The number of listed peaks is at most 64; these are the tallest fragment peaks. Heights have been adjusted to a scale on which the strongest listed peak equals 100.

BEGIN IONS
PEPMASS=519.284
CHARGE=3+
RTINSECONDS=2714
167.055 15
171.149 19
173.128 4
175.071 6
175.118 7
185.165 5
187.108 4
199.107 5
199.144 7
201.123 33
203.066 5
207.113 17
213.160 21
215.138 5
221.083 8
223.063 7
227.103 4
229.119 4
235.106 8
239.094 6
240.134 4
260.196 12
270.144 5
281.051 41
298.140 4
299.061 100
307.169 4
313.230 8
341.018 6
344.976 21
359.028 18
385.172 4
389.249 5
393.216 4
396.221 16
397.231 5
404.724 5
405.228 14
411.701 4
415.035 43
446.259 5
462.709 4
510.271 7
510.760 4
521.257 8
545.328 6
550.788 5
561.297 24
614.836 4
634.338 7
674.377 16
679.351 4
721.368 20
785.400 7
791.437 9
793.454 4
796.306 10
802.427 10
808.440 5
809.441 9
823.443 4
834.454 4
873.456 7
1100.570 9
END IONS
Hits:
1) VVEKPNNTIGDITR [0.90]
Share of listed intensity explained: 14%
Cleavages seen: 7 of 13
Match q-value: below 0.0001
Source protein: Zinc finger FYVE domain-containing protein (Zfyve16, G3HXA8)
Position in protein: 904-917
Protein's organism: Cricetulus griseus
Observed mass: 1554.830 Da
Explained peaks:
y1 175.118
y3 389.249
y5 561.297
y6 674.377
y10 1100.570
y10^2 550.788
y11^2 614.836
y12^2 679.351
b2 199.144
a2 171.149

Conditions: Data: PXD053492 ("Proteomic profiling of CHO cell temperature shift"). The sample was sourced from Cricetulus griseus. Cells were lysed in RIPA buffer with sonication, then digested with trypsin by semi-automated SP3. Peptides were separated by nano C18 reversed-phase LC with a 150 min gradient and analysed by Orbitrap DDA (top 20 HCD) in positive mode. Conditions of this sample: strain: CHO-K1 (monoclonal antibody producing); material: cells; medium: SFM-II; treatment: temperature shift to 31 °C. Proteins were proteolysed with trypsin. Spectra were recorded on Orbitrap Eclipse using HCD fragmentation.